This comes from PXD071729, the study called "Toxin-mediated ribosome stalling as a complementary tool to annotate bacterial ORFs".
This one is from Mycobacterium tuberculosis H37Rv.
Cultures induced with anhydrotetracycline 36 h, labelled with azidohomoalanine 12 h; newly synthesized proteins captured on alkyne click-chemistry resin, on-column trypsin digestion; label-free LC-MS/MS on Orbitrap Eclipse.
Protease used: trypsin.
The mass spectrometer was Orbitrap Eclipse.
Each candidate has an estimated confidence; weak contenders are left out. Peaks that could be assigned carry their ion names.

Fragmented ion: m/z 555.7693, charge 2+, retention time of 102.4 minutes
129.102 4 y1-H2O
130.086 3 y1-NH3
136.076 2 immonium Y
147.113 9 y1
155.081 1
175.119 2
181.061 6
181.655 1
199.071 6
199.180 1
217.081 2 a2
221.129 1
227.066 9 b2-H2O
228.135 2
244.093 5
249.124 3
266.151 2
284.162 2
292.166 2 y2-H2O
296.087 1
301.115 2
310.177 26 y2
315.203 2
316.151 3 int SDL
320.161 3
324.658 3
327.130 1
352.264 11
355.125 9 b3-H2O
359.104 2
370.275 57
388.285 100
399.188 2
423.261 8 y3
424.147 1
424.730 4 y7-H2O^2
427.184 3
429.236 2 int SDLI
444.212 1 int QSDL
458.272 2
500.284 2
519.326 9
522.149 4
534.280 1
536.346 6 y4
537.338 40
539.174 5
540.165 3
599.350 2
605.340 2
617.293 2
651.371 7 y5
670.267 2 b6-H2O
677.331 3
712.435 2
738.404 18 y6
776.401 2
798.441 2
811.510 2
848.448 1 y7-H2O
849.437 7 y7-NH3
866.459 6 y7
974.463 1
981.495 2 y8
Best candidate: EDQSDLIYK
Estimated probability: 99%
Alternative assignments: none
Modified residues: none | Elemental formula: C48H75N11O19 | Intensity explained: 31% | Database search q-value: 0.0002 | From protein: Protein translocase subunit SecA 1 (secA1, P9WGP5)